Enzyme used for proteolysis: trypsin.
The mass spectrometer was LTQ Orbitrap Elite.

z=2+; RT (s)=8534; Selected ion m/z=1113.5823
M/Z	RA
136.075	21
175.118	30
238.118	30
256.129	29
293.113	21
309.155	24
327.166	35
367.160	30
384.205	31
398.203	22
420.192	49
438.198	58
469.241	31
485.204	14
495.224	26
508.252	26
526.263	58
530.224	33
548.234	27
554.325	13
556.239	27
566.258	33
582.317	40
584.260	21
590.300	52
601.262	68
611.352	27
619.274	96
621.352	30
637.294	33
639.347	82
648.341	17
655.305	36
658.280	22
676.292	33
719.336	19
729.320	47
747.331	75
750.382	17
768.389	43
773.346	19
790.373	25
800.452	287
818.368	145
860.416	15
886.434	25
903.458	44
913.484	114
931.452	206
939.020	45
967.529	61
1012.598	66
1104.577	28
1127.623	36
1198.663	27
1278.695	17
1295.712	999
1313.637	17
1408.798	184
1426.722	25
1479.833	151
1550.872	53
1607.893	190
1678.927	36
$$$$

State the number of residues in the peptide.
Length: 22 residues.

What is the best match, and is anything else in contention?
YEGPTAGAALPADVLPLGNMIR - confident

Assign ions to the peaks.
136.075	Y immonium
175.118	y_1
238.118	internal GPT-H2O
256.129	internal GPT
293.113	b_2
327.166	internal GPTA
398.203	internal PTAGA
469.241	internal PTAGAA
530.224	b_5-H2O
548.234	b_5
601.262	b_6-H2O
619.274	b_6
658.280	b_7-H2O
676.292	b_7
719.336	a_8
729.320	b_8-H2O
747.331	b_8
790.373	a_9
818.368	b_9
903.458	a_10
931.452	b_10
939.020	y_19++
967.529	y_20++
1012.598	y_9
1104.577	precursor-H2O++
1127.623	y_10
1198.663	y_11
1278.695	y_12-NH3
1295.712	y_12
1313.637	b_14
1408.798	y_13
1426.722	b_15
1479.833	y_14
1550.872	y_15
1607.893	y_16
1678.927	y_17

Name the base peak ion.
The peak at m/z 1295.712 is assigned to y_12, which represents the last 12 residues (PADVLPLGNMIR), charge 1+.

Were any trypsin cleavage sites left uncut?
There are none.

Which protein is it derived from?
Venom allergen/ancylostoma secreted protein-like 1 isoform 1 (G4XWW3), residues 145 to 166.

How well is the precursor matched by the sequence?
Expected m/z 1113.5830; deviation -0.6 ppm.